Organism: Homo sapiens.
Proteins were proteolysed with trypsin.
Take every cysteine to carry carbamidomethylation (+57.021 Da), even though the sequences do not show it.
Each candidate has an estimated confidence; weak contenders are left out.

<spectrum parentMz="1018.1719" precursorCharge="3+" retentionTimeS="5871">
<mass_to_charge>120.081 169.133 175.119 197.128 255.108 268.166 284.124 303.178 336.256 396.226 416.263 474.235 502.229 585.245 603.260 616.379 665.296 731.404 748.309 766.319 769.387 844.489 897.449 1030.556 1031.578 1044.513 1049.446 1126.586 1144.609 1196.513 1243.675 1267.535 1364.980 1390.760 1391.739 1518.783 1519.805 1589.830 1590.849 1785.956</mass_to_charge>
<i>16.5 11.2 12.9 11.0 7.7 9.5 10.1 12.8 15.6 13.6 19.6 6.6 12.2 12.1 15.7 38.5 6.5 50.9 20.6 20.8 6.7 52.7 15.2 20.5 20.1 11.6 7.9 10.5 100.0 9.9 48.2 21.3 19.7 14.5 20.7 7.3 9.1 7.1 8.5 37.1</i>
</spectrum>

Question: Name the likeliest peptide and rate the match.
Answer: GGCASGLYPDAFAPVAQFVNWIDSIIQR (99%)

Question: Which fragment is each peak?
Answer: imm. F (120.081) | internal PV-28 (169.133) | y1 (175.119) | internal PV (197.128) | internal APV (268.166) | internal PDA (284.124) | y2 (303.178) | internal PVAQ (396.226) | y3 (416.263) | internal WIDS (502.229) | b7-18 (585.245) | b7 (603.260) | y5 (616.379) | y6 (731.404) | b8-18 (748.309) | b8 (766.319) | y7 (844.489) | y8 (1030.556) | b11 (1049.446) | y9-18 (1126.586) | y9 (1144.609) | b12 (1196.513) | y10 (1243.675) | b13 (1267.535) | y11 (1390.760) | y12 (1518.783) | y13 (1589.830) | y15 (1785.956)

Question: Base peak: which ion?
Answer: Ion y9 is the peak at m/z 1144.609: the last 9 residues (NWIDSIIQR), charge 1+.

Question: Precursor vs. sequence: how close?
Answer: Calculation gives m/z 1018.1710, hence an error of +0.8 ppm.

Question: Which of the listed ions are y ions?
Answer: y1, y2, y3, y5, y6, y7, y8, y9, y10, y11, y12, y13 and y15.